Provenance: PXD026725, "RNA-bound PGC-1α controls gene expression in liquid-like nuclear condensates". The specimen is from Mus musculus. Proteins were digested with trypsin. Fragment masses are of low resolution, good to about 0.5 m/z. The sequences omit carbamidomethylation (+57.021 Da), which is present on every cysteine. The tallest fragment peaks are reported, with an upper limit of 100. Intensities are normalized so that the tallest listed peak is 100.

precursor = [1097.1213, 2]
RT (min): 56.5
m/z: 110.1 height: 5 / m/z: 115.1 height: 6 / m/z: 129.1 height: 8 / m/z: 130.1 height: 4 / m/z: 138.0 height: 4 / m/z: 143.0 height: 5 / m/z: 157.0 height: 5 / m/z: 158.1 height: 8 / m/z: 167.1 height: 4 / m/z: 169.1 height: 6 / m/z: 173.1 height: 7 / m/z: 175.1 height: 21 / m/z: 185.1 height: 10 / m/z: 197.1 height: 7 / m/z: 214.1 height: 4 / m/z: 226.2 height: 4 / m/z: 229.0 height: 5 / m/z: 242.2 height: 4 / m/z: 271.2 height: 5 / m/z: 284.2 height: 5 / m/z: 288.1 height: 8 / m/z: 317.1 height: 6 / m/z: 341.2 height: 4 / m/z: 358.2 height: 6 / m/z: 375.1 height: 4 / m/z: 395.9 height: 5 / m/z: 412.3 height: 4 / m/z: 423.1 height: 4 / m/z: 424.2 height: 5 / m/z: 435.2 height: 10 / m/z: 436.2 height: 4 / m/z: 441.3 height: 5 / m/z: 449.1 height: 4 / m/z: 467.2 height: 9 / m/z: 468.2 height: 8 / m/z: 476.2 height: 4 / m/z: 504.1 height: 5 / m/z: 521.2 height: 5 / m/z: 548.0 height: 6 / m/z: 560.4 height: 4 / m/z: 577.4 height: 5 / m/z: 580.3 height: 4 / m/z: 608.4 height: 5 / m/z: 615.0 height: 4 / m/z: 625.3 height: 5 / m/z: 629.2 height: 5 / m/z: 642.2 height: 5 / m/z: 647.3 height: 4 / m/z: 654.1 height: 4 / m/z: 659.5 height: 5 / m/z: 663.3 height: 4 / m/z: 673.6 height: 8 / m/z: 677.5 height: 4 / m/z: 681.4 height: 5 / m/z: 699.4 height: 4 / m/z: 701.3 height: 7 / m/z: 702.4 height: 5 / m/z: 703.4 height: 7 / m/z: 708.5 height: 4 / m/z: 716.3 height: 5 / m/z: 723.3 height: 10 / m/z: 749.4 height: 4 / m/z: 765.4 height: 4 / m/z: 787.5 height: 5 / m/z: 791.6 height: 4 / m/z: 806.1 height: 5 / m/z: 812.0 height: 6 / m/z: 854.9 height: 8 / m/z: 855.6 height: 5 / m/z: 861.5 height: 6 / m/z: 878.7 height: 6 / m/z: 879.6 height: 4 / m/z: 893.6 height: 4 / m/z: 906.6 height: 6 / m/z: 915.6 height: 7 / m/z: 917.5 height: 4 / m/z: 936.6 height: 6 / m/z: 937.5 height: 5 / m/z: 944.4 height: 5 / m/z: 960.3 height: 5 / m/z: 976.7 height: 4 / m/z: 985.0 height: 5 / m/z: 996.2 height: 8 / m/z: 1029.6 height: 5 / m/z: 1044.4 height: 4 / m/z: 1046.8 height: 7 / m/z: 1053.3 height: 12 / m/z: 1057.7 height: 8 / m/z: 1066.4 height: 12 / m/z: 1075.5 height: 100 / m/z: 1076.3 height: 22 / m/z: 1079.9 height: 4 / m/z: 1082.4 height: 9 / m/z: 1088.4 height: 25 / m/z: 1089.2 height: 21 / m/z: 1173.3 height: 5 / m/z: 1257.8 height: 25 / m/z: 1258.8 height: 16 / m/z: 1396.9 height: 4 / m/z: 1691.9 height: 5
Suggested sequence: TTGGPAPVVRPAIAGVATTTSLR
Conf.: 99%
Next best: n/a
Modified residues: none
Molecular formula: C95H165N29O30
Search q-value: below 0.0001
Observed mass: 2192.228 Da
Order not shown by the fragments: T1-G4, P5-V8, V9-R10, P11-I13, A14-V16, A17-T18, L22-R23
Ions assigned:
157.0 → y1-H2O
158.1 → y1-NH3
175.1 → y1 or a2
185.1 → b2-H2O
242.2 → b3-H2O
271.2 → y2-NH3
288.1 → y2
317.1 → b4
358.2 → y3-NH3
375.1 → y3
467.2 → b6-H2O
476.2 → y4
577.4 → y5
663.3 → b8-H2O
681.4 → b8
723.3 → b16++
749.4 → y7
936.6 → b10
937.5 → b10 13C
976.7 → y10
1088.4 → precursor-H2O++
1257.8 → y13
1258.8 → y13 13C
1691.9 → y17-NH3